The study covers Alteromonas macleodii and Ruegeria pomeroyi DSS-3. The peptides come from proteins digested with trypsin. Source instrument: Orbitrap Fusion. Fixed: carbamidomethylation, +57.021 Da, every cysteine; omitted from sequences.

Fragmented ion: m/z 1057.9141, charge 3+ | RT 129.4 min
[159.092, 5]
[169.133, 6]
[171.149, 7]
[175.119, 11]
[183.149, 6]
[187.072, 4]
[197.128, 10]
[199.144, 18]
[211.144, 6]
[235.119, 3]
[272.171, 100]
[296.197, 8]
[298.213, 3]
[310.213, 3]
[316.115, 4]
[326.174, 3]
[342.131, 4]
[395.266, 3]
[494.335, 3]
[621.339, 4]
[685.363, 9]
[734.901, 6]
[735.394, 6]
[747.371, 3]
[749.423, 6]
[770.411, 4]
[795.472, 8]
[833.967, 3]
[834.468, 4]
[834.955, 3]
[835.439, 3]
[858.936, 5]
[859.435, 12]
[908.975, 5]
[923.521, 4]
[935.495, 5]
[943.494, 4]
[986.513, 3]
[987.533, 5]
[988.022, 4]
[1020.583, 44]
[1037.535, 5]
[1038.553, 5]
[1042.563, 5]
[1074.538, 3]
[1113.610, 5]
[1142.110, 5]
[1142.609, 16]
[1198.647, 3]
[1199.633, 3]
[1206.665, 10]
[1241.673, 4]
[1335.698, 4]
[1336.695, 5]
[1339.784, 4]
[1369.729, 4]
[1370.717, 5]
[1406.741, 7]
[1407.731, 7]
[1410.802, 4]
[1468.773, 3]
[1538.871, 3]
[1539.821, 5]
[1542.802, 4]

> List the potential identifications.
VVVPVVPHVADQVAQQVAEWPGAPVLVDPR (0.99)

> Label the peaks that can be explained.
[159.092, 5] [immonium W]
[169.133, 6] [internal VP-28]
[171.149, 7] [a2]
[175.119, 11] [y1]
[183.149, 6] [?]
[187.072, 4] [internal AD]
[197.128, 10] [internal VP]
[199.144, 18] [b2]
[211.144, 6] [?]
[235.119, 3] [internal PH]
[272.171, 100] [y2]
[296.197, 8] [internal VVP]
[298.213, 3] [b3]
[310.213, 3] [internal PVL]
[316.115, 4] [?]
[326.174, 3] [?]
[342.131, 4] [?]
[395.266, 3] [b4]
[494.335, 3] [b5]
[621.339, 4] [?]
[685.363, 9] [?]
[734.901, 6] [?]
[735.394, 6] [?]
[747.371, 3] [?]
[749.423, 6] [?]
[770.411, 4] [?]
[795.472, 8] [y7]
[833.967, 3] [b16^2]
[834.468, 4] [b16^2 13C]
[834.955, 3] [?]
[835.439, 3] [?]
[858.936, 5] [?]
[859.435, 12] [?]
[908.975, 5] [?]
[923.521, 4] [y9]
[935.495, 5] [?]
[943.494, 4] [?]
[986.513, 3] [?]
[987.533, 5] [?]
[988.022, 4] [?]
[1020.583, 44] [y10]
[1037.535, 5] [?]
[1038.553, 5] [?]
[1042.563, 5] [?]
[1074.538, 3] [?]
[1113.610, 5] [?]
[1142.110, 5] [?]
[1142.609, 16] [?]
[1198.647, 3] [?]
[1199.633, 3] [?]
[1206.665, 10] [y11]
[1241.673, 4] [?]
[1335.698, 4] [y12]
[1336.695, 5] [y12 13C]
[1339.784, 4] [b13]
[1369.729, 4] [?]
[1370.717, 5] [?]
[1406.741, 7] [y13]
[1407.731, 7] [?]
[1410.802, 4] [b14]
[1468.773, 3] [?]
[1538.871, 3] [b15]
[1539.821, 5] [?]
[1542.802, 4] [?]

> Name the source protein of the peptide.
Lipid-A-disaccharide synthase (lpxB, Q5LSU1, Ruegeria pomeroyi), residues 239 to 268.

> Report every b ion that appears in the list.
b2, b3, b4, b5, b13, b14, b15 and b16.

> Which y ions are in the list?
y1, y2, y7, y9, y10, y11, y12 and y13.

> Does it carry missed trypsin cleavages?
No missed cleavages.